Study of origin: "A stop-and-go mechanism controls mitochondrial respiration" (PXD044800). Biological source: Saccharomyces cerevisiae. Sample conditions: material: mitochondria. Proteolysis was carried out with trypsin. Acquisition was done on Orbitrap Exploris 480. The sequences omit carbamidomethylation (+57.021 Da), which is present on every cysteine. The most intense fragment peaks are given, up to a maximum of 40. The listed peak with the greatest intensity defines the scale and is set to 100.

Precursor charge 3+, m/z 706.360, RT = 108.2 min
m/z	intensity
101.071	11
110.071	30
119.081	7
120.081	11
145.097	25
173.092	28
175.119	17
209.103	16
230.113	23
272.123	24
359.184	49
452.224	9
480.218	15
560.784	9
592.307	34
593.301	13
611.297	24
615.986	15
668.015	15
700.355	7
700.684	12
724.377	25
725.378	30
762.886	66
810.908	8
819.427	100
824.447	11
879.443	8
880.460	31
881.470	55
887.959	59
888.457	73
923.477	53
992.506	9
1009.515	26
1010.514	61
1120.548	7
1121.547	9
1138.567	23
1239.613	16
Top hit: DGVAHLLNRFNFQNTNTR, good
Molecular formula: C91H141N31O28
Explained intensity: 54%
Cleavages seen: 6 of 17
Protein match: Cytochrome b-c1 complex subunit 2, mitochondrial (QCR2, P07257)
Protein positions: 45-62
Taxon: Saccharomyces cerevisiae
Neutral mass: 2116.058 Da
Fragment ions: {"Q immonium": 101.071, "H immonium": 110.071, "F immonium": 120.081, "y1": 175.119, "internal AH": 209.103, "b3": 272.123, "a5": 452.224, "b5": 480.218, "b6": 593.301, "y15^3": 615.986, "y17^3": 668.015, "precursor-H2O^3": 700.355, "precursor-NH3^3": 700.684, "y12^2": 762.886, "y13-NH3^2": 810.908, "y13^2": 819.427, "y14-NH3^2": 879.443, "y14^2": 887.959, "y14^2 isotope": 888.457, "y15^2": 923.477, "y17-H2O^2": 992.506}